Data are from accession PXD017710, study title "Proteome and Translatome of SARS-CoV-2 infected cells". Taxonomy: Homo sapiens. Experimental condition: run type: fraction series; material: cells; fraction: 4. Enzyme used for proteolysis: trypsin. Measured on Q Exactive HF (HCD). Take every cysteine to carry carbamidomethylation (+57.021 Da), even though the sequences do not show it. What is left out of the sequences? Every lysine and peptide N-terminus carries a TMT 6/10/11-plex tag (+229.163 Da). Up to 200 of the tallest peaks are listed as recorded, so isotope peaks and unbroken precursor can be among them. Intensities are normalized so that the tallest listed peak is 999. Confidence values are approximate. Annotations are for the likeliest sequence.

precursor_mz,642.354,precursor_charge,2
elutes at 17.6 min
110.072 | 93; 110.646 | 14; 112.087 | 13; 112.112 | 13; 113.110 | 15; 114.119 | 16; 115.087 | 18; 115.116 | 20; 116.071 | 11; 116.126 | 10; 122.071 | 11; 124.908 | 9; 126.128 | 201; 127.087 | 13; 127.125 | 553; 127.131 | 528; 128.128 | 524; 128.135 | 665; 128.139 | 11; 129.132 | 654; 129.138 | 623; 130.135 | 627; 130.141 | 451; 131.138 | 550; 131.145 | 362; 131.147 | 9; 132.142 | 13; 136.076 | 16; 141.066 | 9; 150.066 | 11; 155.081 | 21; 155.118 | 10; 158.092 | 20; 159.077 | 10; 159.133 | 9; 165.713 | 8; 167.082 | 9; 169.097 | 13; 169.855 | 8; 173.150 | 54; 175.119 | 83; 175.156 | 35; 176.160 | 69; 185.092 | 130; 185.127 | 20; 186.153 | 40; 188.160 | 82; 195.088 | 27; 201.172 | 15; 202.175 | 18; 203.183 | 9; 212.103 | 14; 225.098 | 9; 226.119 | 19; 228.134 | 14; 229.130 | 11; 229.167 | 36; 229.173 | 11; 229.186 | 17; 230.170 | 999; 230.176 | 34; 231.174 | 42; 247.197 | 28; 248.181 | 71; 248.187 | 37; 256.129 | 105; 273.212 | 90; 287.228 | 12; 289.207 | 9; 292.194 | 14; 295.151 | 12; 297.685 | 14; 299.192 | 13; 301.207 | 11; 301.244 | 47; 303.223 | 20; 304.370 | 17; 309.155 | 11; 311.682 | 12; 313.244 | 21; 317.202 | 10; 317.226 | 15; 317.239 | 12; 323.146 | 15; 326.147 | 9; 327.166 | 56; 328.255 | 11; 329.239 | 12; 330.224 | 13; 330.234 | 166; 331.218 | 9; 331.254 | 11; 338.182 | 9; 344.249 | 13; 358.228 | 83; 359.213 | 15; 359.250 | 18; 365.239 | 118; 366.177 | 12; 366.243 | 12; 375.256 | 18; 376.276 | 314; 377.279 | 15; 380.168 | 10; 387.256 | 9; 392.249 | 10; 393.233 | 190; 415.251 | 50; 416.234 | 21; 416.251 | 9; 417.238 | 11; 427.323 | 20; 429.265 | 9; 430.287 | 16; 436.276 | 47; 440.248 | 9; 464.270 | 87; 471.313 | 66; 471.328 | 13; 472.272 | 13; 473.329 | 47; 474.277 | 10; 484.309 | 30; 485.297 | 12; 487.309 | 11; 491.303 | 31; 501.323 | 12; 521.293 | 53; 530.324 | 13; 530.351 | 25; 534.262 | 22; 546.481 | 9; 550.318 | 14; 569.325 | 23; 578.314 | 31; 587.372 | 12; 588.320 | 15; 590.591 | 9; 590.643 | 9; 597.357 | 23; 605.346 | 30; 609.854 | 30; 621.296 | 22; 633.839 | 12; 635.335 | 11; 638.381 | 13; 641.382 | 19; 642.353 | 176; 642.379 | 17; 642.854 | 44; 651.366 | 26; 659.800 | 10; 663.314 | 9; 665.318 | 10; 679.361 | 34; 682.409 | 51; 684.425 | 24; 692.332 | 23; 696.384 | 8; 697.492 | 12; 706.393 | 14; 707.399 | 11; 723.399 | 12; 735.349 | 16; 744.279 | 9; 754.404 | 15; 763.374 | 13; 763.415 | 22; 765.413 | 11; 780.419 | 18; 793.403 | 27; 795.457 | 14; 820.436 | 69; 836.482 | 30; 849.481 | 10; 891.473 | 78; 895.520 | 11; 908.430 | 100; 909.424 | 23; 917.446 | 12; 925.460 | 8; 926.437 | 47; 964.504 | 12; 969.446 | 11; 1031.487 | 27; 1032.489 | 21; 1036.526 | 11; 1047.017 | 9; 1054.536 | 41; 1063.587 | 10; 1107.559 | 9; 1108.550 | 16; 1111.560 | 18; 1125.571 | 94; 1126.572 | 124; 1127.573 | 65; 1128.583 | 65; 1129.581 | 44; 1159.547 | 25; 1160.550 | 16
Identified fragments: 376.276 y1, 491.303 y2, 605.346 y3, 706.393 y4, 763.415 y5, 820.436 y6, 891.473 y7, 393.233 b1, 464.270 b2, 521.293 b3, 578.314 b4, 679.361 b5, 793.403 b6, 908.430 b7, 359.250 y1-17, 474.277 y2-17, 588.320 y3-17, 365.239 a1, 436.276 a2, 550.318 a4, 651.366 a5, 765.413 a6, 633.839 p-17^2, 642.353 p^2, 136.076 Y immonium, 230.170 whole tag, 126.128 reporter ion, 127.125 reporter ion, 127.131 reporter ion, 128.128 reporter ion, 128.135 reporter ion, 128.139 reporter ion, 129.132 reporter ion, 129.138 reporter ion, 130.135 reporter ion, 130.141 reporter ion, 131.138 reporter ion, 131.145 reporter ion, 131.147 reporter ion, 132.142 reporter ion+i, 231.174 whole tag+i, 366.243 a1+i, 377.279 y1+i, 642.854 p^2+i, 707.399 y4+i
Top candidate: YAGGTNDK
P(correct): 0.99
Alternative assignments: none
PTMs: only the fixed ones
Explained intensity: 69%
Bonds covered: 7 of 7
Organism: Homo sapiens
Neutral mass: 1282.693 Da
Stretches of unproven order: none